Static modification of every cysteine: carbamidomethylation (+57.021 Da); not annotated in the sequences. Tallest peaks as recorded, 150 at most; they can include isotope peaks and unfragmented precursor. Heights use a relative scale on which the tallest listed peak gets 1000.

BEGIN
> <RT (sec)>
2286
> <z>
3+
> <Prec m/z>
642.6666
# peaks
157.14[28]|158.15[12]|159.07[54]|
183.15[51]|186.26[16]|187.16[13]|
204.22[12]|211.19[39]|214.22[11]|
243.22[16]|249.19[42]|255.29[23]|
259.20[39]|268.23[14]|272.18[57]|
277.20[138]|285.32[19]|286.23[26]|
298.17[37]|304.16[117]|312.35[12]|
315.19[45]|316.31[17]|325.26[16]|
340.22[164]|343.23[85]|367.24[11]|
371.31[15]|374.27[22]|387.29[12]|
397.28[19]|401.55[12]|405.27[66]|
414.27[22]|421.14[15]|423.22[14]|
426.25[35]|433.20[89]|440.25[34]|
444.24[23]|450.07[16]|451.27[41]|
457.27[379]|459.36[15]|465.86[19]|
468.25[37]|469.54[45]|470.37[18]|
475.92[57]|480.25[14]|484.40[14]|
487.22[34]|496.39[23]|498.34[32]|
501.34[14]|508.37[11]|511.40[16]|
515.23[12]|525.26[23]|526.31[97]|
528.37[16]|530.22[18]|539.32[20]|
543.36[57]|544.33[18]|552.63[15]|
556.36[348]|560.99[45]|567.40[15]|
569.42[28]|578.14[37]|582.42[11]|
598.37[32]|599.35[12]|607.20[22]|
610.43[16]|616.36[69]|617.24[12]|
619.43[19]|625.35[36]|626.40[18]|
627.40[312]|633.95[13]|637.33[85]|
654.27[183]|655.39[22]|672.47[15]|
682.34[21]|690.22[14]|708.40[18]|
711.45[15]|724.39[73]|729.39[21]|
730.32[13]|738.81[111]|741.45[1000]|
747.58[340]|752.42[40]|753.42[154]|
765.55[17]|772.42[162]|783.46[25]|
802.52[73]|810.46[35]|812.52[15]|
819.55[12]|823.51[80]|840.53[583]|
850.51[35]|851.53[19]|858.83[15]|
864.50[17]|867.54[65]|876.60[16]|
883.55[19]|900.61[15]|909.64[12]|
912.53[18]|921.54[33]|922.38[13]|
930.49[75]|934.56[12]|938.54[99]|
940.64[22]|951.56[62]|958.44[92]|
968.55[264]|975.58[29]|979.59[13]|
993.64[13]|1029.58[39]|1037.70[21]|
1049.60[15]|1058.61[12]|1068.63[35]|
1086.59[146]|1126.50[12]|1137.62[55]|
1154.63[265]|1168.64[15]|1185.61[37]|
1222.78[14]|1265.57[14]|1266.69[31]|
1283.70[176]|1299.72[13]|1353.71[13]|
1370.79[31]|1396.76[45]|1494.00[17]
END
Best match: GVFEPLEWQVNAVNAPR [0.99]
Mods: none; Calculated monoisotopic mass: 1924.9795 Da; Bonds covered: 13 of 16; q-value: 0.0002; Residues the ladder does not order: G1-F3, P16-R17
Interpreted peaks: W immonium = 159.07 | y(2) = 272.18 | b(3)-H2O = 286.23 | b(3) = 304.16 | y(3) = 343.23 | a(4) = 405.27 | b(4) = 433.20 | y(4)-NH3 = 440.25 | y(4) = 457.27 | y(5)-NH3 = 539.32 | y(5) = 556.36 | b(6)-H2O = 625.35 | b(6)-H2O 13C = 626.40 | y(6) = 627.40 | y(7)-NH3 = 724.39 | y(7) = 741.45 | y(13)^2+ = 747.58 | b(7) = 772.42 | b(14)-H2O^2+ = 783.46 | y(8)-NH3 = 823.51 | y(8) = 840.53 | b(16)-H2O^2+ = 867.54 | y(9)-NH3 = 951.56 | b(8) = 958.44 | y(9) = 968.55 | b(9) = 1086.59 | y(10)-NH3 = 1137.62 | y(10) = 1154.63 | b(10) = 1185.61 | y(11)-NH3 = 1266.69 | y(11) = 1283.70 | b(12) = 1370.79 | y(12) = 1396.76

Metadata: Sample details: run type: fraction series; organism: Candidatus Nanohaloarchaeum antarcticus with Halorubrum lacusprofundi (enrichment co-culture); material: cells (whole cell protein extract); extract: SDS-PAGE gel slice, in-gel trypsin digest; fraction: gel slice 52-95 kDa. The enzyme used for digestion was trypsin. Spectrometer: Orbitrap Fusion Lumos. Fragment m/z values are accurate only to about 0.5.